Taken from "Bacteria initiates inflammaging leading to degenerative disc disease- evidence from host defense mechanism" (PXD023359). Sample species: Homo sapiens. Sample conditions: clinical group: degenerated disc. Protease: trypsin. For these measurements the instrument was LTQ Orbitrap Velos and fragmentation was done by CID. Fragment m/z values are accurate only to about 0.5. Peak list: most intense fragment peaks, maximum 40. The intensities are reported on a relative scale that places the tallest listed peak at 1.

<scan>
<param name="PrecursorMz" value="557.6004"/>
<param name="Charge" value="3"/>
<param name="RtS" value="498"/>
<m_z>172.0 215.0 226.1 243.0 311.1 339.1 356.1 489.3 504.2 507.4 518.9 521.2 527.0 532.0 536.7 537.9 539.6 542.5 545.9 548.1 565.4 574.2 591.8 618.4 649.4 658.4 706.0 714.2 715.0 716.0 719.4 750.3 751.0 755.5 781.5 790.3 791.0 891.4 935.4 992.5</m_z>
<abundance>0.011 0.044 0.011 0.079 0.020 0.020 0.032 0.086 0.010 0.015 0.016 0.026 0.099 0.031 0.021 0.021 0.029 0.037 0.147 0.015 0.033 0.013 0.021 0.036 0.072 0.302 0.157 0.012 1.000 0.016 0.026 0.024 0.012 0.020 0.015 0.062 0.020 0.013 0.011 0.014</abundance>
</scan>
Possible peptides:
#1 [+57.0215]-NALWHTGDTESQVR [0.80]
Neutral mass: 1669.779 Da
Assignments: y4 489.3 | y5 +E 618.4 | y6 +T 719.4 | y8 +GD 891.4 | y10++ +HT 565.4 | y11++ +W 658.4 | y12++ +L 715.0 | y13++ +A 750.3 | b2 +[+57.0215]-NA 243.0 | b3 +L 356.1 | b4 +W 542.5 | b9++ 527.0 | b10++ +E 591.8 | y11-H2O++ 649.4 | y12-H2O++ 706.0